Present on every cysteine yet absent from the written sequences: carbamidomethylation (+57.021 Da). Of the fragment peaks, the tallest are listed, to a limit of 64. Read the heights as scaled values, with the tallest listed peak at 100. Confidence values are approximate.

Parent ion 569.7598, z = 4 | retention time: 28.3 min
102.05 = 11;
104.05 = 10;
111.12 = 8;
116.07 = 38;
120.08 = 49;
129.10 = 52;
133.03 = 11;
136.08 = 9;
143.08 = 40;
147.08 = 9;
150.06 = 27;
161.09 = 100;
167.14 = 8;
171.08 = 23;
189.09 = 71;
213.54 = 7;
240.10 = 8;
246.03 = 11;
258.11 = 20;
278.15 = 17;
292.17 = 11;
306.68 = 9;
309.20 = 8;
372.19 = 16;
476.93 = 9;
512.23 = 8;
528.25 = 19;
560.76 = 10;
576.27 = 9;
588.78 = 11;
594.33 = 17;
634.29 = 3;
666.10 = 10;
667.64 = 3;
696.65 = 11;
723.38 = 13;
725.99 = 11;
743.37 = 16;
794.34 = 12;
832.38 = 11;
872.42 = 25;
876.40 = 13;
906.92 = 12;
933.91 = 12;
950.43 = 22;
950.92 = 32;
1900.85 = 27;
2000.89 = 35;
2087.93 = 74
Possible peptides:
#1 TSSTSYNRGDSTFESKSYKM (0.99)
Modified residues: none
Elemental formula: C95H146N26O37S
Theoretical neutral mass: 2275.0063 Da
Error: +1.7 ppm
Bonds covered: 10 of 19
Neutral mass: 2275.010 Da
Residues whose order the peaks leave open: T1-S2, Y6-S11, T12-F13, S15-K16, S17-Y18
Labelled peaks: 150.06 -> y1; 278.15 -> y2; 528.25 -> y4; 743.37 -> y6; 372.19 -> y6²⁺; 872.42 -> y7; 560.76 -> y9²⁺; 906.92 -> y15²⁺; 950.43 -> y16²⁺; 2000.89 -> y17; 667.64 -> y17³⁺; 2087.93 -> y18; 696.65 -> y18³⁺; 189.09 -> b2; 171.08 -> b2-H2O; 258.11 -> b3-H2O; 161.09 -> a2; 292.17 -> internal YK; 102.05 -> immonium E; 104.05 -> immonium M; 120.08 -> immonium F; 136.08 -> immonium Y

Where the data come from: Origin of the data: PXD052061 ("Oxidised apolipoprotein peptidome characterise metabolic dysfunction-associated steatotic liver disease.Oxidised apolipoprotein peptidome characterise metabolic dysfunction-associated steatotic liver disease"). The sample comes from Homo sapiens. Recorded for this sample: material: serum. Enzyme field: none; sample not digested. The data come from Q Exactive.